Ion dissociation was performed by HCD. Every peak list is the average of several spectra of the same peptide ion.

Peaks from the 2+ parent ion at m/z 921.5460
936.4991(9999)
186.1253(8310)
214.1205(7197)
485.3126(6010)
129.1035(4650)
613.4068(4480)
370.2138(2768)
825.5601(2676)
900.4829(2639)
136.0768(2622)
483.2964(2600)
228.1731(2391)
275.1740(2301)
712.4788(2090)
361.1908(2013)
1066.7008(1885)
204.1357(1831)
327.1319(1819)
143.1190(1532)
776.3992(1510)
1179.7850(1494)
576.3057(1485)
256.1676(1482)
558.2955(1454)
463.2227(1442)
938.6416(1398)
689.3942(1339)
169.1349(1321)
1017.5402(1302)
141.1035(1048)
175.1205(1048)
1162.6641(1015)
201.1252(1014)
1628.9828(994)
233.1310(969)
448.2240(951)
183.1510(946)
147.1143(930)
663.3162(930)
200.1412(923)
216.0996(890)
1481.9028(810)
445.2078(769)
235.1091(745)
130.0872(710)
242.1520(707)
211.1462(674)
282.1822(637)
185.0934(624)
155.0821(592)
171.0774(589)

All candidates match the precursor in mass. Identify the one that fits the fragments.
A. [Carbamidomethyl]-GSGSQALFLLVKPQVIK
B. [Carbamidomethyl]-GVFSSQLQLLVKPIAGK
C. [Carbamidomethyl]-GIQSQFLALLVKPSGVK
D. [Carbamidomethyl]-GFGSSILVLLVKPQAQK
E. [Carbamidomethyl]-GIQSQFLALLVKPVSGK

B, sequence [Carbamidomethyl]-GVFSSQLQLLVKPIAGK. A count of matched b and y ions gives 2 for A, 18 for B, 1 for C, 2 for D and 2 for E.

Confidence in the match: 99%
Fragment matches:
  129.1035 y1-H2O
  130.0872 y1-NH3
  147.1143 y1
  183.1510 internal-PI-CO
  186.1253 a2
  204.1357 y2
  211.1462 internal-PI
  214.1205 b2
  216.0996 internal-SQ
  228.1731 internal-VK
  235.1091 internal-FS
  242.1520 internal-QL
  275.1740 y3
  282.1822 internal-PIA
  361.1908 b3
  370.2138 internal-QLQ
  448.2240 b4
  483.2964 internal-QLQL
  485.3126 y5
  613.4068 y6
  663.3162 b6
  712.4788 y7
  776.3992 b7
  825.5601 y8
  938.6416 y9
  1017.5402 b9
  1066.7008 y10
  1179.7850 y11
  1481.9028 y14
  1628.9828 y15